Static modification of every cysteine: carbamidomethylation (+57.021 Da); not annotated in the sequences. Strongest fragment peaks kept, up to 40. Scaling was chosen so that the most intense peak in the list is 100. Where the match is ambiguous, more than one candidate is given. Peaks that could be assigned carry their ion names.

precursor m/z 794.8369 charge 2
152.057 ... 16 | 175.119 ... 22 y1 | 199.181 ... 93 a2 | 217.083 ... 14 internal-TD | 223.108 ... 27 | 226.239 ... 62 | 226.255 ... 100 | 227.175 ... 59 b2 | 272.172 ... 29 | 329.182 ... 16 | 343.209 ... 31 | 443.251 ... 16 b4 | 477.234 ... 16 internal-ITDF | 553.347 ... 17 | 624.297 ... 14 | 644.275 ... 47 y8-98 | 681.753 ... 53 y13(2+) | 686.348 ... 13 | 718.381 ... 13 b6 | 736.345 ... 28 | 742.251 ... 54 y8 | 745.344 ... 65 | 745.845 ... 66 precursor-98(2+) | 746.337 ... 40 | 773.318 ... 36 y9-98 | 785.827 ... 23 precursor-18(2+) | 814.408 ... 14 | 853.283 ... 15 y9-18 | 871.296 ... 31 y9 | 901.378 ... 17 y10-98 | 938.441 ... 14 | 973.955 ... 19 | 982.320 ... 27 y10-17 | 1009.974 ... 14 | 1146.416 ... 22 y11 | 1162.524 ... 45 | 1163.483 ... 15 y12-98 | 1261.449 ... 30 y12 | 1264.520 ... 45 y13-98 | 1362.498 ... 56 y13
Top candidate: LITDFQEGGDS(ph)GGGR [0.99]
Elemental formula: C62H98N19O28P
Intensity explained: 58%
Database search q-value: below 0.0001

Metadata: The sample derives from Arabidopsis thaliana. The sample: strain: Col-0; genotype: wild type; material: root; treatment: abscisic acid (ABA); dose: 50 µM; time: 0 min; extract: phosphopeptide enrichment (HAMMOC). Digested with trypsin. Spectra from Q Exactive, fragmentation method HCD.